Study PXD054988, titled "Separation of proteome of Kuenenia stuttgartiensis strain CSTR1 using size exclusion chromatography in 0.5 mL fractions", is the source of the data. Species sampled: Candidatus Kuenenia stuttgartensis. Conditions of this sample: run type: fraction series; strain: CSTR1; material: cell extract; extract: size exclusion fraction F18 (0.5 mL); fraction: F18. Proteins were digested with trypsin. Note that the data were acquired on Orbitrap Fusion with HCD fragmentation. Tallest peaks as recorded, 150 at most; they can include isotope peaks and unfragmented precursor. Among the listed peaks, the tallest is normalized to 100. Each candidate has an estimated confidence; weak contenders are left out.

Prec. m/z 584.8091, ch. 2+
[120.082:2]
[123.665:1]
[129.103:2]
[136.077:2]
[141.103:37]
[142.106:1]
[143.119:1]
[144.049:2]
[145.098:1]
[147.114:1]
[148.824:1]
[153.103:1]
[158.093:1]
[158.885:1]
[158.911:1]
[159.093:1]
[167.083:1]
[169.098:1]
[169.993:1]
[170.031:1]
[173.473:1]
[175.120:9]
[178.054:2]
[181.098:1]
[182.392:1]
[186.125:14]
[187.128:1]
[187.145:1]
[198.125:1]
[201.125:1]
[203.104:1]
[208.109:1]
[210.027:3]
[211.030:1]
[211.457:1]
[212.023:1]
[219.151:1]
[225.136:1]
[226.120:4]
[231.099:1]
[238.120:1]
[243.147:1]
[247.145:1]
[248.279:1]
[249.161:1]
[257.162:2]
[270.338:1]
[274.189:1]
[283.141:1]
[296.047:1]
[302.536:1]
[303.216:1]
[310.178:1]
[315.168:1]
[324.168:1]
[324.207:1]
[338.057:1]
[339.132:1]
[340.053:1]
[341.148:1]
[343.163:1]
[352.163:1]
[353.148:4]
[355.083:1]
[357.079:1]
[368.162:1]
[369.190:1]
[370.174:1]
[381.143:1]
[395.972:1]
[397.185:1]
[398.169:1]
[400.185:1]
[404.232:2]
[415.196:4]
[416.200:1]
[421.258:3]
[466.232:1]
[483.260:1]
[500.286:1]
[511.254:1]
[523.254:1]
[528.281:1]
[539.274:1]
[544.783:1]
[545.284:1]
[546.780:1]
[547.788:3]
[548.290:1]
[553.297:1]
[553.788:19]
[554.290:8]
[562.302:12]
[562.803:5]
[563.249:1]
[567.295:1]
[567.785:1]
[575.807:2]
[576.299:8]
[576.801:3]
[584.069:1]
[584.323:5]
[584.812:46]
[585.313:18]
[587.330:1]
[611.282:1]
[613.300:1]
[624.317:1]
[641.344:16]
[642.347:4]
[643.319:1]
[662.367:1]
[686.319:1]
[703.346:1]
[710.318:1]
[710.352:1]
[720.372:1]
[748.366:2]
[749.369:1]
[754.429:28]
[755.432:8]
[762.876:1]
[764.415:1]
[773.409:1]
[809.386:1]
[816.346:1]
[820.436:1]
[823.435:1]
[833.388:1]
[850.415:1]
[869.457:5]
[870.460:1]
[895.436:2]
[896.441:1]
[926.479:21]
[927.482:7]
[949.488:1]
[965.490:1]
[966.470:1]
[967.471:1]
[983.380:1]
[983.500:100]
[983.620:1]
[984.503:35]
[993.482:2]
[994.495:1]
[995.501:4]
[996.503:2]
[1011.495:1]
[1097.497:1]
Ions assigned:
983.500 y(9)
584.812 parent^2
984.503 y(9) M+1
754.429 y(6)
926.479 y(8)
585.313 parent^2 M+1
641.344 y(5)
186.125 b(1)
175.120 y(1)
576.299 parent-17^2
755.432 y(6) M+1
927.482 y(8) M+1
869.457 y(7)
226.120 b(2)-17
415.196 b(4)
642.347 y(5) M+1
576.801 parent-17^2 M+1
421.258 y(3)
120.082 imm. F
575.807 parent-18^2
136.077 imm. Y
895.436 b(8)
404.232 y(3)-17
748.366 b(7)
257.162 y(2)-17
966.470 y(9)-17
870.460 y(7) M+1
225.136 b(2)-18
398.169 b(4)-17
274.189 y(2)
965.490 y(9)-18
158.093 y(1)-17
243.147 b(2)
528.281 b(5)
500.286 a(5)
567.295 b(6)-18
343.163 internal GGDL
368.162 internal GYF
397.185 b(4)-18
187.128 b(1) M+1
283.141 b(3)-17
896.441 b(8) M+1
720.372 a(7)
247.145 internal FV
624.317 y(5)-17
511.254 b(5)-17
749.369 b(7) M+1
416.200 b(4) M+1
967.471 y(9)-17 M+1
219.151 internal FV-28
Leading candidate: [+57.0215]-KGGDLGYFVR 0.85; or anything else 0.15
Molecular formula: C53H81N15O15 | Calculated monoisotopic mass: 1167.6037 Da | Error: -0.0 ppm | Bond coverage: 8 of 9 | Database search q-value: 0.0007 | Organism: Kuenenia stuttgartiensis